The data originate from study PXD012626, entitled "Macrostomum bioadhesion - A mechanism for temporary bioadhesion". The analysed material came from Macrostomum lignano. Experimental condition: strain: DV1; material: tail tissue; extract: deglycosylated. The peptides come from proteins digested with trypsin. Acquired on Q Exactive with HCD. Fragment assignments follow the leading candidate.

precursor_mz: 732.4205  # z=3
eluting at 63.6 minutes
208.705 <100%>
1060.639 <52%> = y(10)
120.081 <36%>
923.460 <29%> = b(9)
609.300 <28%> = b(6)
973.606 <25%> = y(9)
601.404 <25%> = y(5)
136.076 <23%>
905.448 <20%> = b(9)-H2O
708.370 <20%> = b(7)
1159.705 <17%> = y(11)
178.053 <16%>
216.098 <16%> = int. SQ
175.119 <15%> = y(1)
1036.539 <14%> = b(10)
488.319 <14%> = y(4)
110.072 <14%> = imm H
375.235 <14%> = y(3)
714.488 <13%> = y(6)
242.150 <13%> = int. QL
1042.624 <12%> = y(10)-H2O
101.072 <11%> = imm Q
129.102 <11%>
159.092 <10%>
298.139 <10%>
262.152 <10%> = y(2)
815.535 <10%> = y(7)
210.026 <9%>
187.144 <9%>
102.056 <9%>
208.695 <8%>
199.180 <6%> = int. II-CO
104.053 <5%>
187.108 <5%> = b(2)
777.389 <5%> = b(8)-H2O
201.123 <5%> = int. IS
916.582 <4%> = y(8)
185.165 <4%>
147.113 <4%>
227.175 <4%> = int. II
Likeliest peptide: SVHGDIVSQLVSGTTIILISR
Est. probability: 99%
Other possibilities: n/a
PTMs: none; Calculated mass: 2194.2321 Da; Error: +3.4 ppm; Intensity explained: 61%; Precursor neutral mass: 2194.240 Da; Residues whose order the peaks leave open: S1-V2, H3-I6, S8-Q9